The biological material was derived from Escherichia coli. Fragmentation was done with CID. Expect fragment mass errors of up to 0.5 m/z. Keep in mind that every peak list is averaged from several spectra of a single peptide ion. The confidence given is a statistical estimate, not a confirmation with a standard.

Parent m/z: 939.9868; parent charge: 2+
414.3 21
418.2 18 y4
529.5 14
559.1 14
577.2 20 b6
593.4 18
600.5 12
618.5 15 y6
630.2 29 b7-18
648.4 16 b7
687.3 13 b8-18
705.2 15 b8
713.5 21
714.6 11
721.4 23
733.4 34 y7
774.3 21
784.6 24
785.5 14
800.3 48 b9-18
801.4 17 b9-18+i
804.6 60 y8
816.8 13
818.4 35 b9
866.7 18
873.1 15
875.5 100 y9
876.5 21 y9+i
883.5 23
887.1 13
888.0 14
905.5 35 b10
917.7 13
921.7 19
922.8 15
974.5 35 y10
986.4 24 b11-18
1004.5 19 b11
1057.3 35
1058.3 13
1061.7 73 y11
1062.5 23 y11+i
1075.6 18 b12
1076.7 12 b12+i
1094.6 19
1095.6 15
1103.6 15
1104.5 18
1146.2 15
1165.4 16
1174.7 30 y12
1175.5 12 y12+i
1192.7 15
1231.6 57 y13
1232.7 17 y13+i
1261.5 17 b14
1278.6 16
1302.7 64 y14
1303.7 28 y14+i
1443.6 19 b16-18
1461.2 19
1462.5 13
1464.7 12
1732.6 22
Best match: TMACGIAGLSVAADSLSAIK
P(correct): 0.99
Modified residues: none | Monoisotopic mass: 1877.9591 Da | Share of listed intensity explained: 61% | Backbone bonds with an ion: 10 of 19